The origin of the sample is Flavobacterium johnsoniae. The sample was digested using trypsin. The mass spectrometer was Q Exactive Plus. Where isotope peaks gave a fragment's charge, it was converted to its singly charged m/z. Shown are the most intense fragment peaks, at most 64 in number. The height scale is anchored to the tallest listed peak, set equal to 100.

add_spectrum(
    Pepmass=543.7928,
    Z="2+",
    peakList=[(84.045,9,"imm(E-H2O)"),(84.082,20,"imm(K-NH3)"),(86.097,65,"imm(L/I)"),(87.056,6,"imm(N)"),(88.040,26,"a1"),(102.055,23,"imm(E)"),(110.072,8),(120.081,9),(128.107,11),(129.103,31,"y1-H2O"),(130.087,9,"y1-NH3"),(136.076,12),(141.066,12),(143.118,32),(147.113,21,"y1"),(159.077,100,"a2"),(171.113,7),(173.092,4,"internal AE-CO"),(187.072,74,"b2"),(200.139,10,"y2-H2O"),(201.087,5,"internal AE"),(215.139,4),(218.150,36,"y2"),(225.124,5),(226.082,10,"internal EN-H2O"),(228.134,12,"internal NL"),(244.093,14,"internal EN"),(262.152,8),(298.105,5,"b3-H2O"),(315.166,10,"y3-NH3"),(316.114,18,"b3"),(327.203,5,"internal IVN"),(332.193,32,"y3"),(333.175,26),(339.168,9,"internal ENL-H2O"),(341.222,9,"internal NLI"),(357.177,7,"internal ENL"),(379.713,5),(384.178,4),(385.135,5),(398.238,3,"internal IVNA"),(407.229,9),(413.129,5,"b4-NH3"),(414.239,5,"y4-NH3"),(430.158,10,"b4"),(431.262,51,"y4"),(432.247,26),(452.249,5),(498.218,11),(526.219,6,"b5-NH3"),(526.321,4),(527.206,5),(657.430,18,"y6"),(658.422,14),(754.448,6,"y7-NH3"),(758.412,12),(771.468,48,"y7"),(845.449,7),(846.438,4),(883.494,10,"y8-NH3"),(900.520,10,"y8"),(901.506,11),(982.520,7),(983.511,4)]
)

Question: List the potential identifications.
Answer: DAENLIVNAK - near certain

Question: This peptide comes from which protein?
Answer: Tetratricopeptide repeat-containing protein (SAMN05444388_105333, A0A1M5PDG3), residues 46 to 55.

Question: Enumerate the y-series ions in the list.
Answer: y1, y2, y3, y4, y6, y7 and y8.

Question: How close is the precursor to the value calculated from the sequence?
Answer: The mass error is -0.6 ppm, as the calculated m/z is 543.7931.

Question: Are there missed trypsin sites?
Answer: Zero.